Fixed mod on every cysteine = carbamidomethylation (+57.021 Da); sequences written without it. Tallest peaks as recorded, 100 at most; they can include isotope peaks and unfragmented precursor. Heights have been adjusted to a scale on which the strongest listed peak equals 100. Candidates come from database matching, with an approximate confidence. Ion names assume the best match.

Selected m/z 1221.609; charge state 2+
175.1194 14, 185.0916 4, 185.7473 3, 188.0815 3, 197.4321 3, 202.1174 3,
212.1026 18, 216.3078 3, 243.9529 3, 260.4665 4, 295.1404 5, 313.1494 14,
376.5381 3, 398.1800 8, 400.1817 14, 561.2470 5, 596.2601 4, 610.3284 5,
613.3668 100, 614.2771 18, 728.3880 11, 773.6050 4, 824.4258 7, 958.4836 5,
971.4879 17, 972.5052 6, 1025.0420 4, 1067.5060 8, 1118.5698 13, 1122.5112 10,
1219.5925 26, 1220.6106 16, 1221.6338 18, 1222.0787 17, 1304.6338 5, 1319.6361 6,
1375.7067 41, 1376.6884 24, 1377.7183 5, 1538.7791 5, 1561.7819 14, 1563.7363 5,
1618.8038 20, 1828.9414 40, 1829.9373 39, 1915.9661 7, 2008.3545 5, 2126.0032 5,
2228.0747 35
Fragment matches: y1 = 175.1194 | int. PS = 185.0916 | int. PSQ-H2O = 295.1404 | int. PSQ = 313.1494 | int. PSQS = 400.1817 | b6-H2O = 596.2601 | y5 = 613.3668 | b6 = 614.2771 | y6 = 728.3880 | b8 = 824.4258 | y17²⁺ = 958.4836 | y8 = 971.4879 | b10 = 1067.5060 | y9 = 1118.5698 | y10 = 1219.5925 | y12 = 1375.7067 | y13 = 1561.7819 | y14 = 1618.8038 | y16 = 1828.9414 | y16 M+1 = 1829.9373 | y17 = 1915.9661 | y20 = 2228.0747
Best candidate: VDPSQSPLGWGVTFGWDPELVR [0.99]
Calculated mass: 2441.2016 Da
Intensity explained: 70%
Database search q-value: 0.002
Peptide ends: one end was not made by the enzyme

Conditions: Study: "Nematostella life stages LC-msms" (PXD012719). Organism: Nematostella vectensis. Proteins were subjected to digestion with trypsin. Instrument: Q Exactive. Multiply charged fragments may be listed at their singly charged m/z, since the data were charge-deconvoluted.